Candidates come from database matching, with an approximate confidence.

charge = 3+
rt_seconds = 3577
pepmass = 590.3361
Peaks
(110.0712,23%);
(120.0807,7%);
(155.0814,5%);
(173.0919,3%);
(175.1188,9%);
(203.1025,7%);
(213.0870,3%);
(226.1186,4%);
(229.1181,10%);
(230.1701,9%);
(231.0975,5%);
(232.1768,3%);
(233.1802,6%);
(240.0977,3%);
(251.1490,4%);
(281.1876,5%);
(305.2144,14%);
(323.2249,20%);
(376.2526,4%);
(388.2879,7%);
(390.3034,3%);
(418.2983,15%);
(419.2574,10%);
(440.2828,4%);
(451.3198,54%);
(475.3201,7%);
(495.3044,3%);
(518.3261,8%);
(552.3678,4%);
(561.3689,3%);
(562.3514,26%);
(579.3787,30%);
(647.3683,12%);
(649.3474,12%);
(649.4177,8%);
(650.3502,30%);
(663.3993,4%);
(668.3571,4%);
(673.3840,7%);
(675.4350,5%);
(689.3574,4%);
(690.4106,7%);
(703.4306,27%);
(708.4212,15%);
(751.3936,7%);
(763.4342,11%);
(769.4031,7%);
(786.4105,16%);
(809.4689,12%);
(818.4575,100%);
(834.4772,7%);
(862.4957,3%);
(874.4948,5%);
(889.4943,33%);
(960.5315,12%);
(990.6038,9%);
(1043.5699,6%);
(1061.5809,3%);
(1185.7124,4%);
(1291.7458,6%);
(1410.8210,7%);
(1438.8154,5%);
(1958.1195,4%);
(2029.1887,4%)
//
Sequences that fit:
1) [TMTpro]-LGDIDAATEQK[TMTpro] - confident, 99%
Calculated mass: 1767.9864 Da; Precursor mass error: +0.1 ppm; Share of listed intensity explained: 57%; Bonds covered: 9 of 10; Protein match: Oxysterol-binding protein (Osbpl10, F1LWM8); Residues: 713-723; Neutral mass: 1767.986 Da
Peaks accounted for: y1 = 451.3198 | y2 = 579.3787 | y3 = 708.4212 | y4 = 809.4689 | b1 = 418.2983 | b2 = 475.3201 | b4 = 703.4306 | b5 = 818.4575 | b6 = 889.4943 | b7 = 960.5315 | b8 = 1061.5809 | y2-H2O = 561.3689 | y3-H2O = 690.4106 | y5-H2O = 862.4957 | b8-H2O = 1043.5699 | a1 = 390.3034 | a3 = 562.3514 | a4 = 675.4350 | internal AT-H2O = 155.0814 | internal AT = 173.0919 | internal TE-CO = 203.1025 | internal TE-H2O = 213.0870 | internal DI = 229.1181 | internal TE = 231.0975 | tag ion = 305.2144

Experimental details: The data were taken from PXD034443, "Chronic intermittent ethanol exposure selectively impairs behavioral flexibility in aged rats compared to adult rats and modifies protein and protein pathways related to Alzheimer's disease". Taxon: Rattus norvegicus. Conditions of this sample: material: hippocampus; time: aged (70 weeks old at start); tmt mix: ethanol gavage and water gavage rats; fraction: 20. For digestion, trypsin was used. Acquired on Q Exactive HF.